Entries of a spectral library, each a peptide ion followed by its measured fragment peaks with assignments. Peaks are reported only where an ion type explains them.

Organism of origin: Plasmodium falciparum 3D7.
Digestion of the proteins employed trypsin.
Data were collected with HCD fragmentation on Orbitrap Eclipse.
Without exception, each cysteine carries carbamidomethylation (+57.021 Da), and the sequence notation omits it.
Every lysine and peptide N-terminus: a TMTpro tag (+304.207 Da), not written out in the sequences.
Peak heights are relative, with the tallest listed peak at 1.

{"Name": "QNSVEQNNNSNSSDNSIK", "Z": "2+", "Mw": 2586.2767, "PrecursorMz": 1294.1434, "peak_list": {"305.214": [0.308, "whole tag"], "433.274": [0.521, "b1"], "451.320": [1.000, "y1"], "547.315": [0.239, "b2"], "564.406": [0.286, "y2"], "606.353": [0.323, "a3"], "634.348": [0.625, "b3"], "651.437": [0.163, "y3"], "705.423": [0.289, "a4"], "715.406": [0.149, "b4-18"], "733.417": [0.416, "b4"], "765.481": [0.214, "y4"], "862.460": [0.512, "b5"], "990.519": [0.166, "b6"], "1054.568": [0.142, "y7"], "1104.556": [0.140, "b7"]}}
Confidence: 99%

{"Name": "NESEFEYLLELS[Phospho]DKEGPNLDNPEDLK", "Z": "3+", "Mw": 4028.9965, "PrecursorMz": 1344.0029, "peak_list": {"120.081": [0.216, "imm F"], "136.076": [0.282, "imm Y"], "305.215": [0.711, "whole tag"], "391.262": [0.092, "a1"], "419.258": [0.253, "b1"], "451.321": [1.000, "y1"], "520.305": [0.155, "a2"], "548.300": [0.305, "b2"], "564.405": [0.734, "y2"], "607.339": [0.085, "a3"], "635.333": [0.177, "b3"], "679.432": [0.278, "y3"], "736.380": [0.166, "a4"], "764.376": [0.502, "b4"], "905.526": [0.502, "y5"], "911.442": [0.167, "b5"], "1012.490": [0.125, "a6"], "1019.572": [0.193, "y6"], "1040.486": [0.680, "b6"], "1203.550": [0.305, "b7"], "1316.640": [0.132, "b8"], "1317.635": [0.147, "b8 isotope"], "1429.714": [0.093, "b9"], "1515.796": [0.090, "y11"]}}
Confidence: 99%

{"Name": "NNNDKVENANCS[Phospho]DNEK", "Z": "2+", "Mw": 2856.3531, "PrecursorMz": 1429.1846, "peak_list": {"305.215": [1.000, "whole tag"], "391.264": [0.139, "a1"], "419.258": [0.294, "b1"], "451.322": [0.767, "y1"], "505.309": [0.127, "a2"], "533.304": [0.139, "b2"], "580.365": [0.159, "y2"], "647.345": [0.254, "b3"], "694.408": [0.505, "y3"], "762.373": [0.937, "b4"], "809.432": [0.130, "y4"], "878.457": [0.216, "y5-98"], "1166.681": [0.184, "a5"], "1194.676": [0.350, "b5"], "1293.745": [0.194, "b6"]}}
Confidence: 99%

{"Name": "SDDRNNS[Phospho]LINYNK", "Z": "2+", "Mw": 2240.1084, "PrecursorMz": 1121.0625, "peak_list": {"305.215": [1.000, "whole tag"], "392.247": [0.131, "b1"], "451.321": [0.983, "y1"], "507.274": [0.232, "b2"], "565.364": [0.432, "y2"], "622.301": [0.312, "b3"], "728.428": [0.272, "y3"], "778.403": [0.203, "b4"], "842.471": [0.270, "y4"], "864.451": [0.144, "a5"], "892.448": [0.261, "b5"], "978.495": [0.125, "a6"], "989.464": [0.136, "b6-17"], "1006.490": [0.195, "b6"], "1075.511": [0.478, "b7-98"], "1076.512": [0.526, "b7-98 isotope"]}}
Confidence: 99%